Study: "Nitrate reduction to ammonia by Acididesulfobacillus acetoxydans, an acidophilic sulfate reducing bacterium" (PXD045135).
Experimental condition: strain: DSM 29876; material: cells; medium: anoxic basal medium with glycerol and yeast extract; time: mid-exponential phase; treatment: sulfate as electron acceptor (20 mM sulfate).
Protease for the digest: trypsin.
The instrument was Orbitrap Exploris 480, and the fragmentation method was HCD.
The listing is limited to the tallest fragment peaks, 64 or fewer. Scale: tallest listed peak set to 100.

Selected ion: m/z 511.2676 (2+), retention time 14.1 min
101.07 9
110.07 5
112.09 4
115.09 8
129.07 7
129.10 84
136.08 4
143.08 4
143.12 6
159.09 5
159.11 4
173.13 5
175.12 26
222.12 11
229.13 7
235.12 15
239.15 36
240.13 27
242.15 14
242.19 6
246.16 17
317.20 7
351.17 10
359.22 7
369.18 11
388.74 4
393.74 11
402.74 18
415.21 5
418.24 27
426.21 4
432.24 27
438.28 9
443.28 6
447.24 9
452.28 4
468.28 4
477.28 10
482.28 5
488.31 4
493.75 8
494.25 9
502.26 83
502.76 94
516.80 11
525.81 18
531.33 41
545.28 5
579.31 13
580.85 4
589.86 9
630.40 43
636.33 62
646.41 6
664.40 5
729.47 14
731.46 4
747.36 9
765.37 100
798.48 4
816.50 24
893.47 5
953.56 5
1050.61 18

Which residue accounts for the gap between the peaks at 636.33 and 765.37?
For a gap of 129.04, the match is glutamate (E), with residue mass 129.04.

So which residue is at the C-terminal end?
Arginine, written R.

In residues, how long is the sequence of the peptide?
Length: 8 residues.

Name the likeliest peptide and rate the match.
QKEGFWAR
Confidence: 99%

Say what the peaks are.
765.37: y6
502.76: prec-18^2 isotope
502.26: prec-18^2
636.33: y5
239.15: b2-18
240.13: b2-17
432.24: y3
175.12: y1
246.16: y2
579.31: y4
369.18: b3-17
747.36: y6-18
447.24: y7^2
101.07: a1
229.13: y2-17
893.47: y7
159.09: imm(W)
415.21: y3-17
112.09: imm(R-17)
Probable second peptide in the scan: AGIIKPHSVVITAAR (3+), giving b2 129.07, b3 242.15, y3 317.20, y4 418.24, y5 531.33, y6 630.40, y7 729.47, y8 816.50, y9 953.56, y10 1050.61